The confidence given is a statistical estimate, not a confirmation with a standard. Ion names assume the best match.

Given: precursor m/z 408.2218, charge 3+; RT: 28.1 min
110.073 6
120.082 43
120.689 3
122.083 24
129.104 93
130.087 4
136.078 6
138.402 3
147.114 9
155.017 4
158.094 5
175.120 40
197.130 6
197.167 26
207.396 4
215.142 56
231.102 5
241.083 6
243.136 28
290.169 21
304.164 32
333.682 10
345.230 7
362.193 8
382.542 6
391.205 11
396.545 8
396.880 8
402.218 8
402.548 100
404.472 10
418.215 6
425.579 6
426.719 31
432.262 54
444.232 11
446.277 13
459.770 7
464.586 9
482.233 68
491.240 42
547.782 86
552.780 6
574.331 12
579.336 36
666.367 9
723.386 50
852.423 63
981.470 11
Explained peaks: F immonium (120.08), y1-17 (158.09), y1 (175.12), int. LE-28 (215.14), int. LE (243.14), y4^2+ (290.17), y2 (304.16), y5^2+ (333.68), y6^2+ (362.19), prec-18^3+ (402.22), prec-17^3+ (402.55), y7^2+ (426.72), y3 (432.26), y8-18^2+ (482.23), y8^2+ (491.24), y9^2+ (547.78), y4 (579.34), y5 (666.37), y6 (723.39), y7 (852.42), y8 (981.47)
Match: KLEEGSFKER
Certainty: confident
Theoretical neutral mass: 1221.6354 Da
Mass error: +6.7 ppm
Share of listed intensity explained: 72%
Bonds covered: 9 of 9
Protein: Transcription elongation factor A protein-like 1 (TCEAL1, Q15170)
Protein positions: 96-105
Neutral mass: 1221.644 Da
Stretches of unproven order: none

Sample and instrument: Organism: Homo sapiens. Fragmentation method: HCD.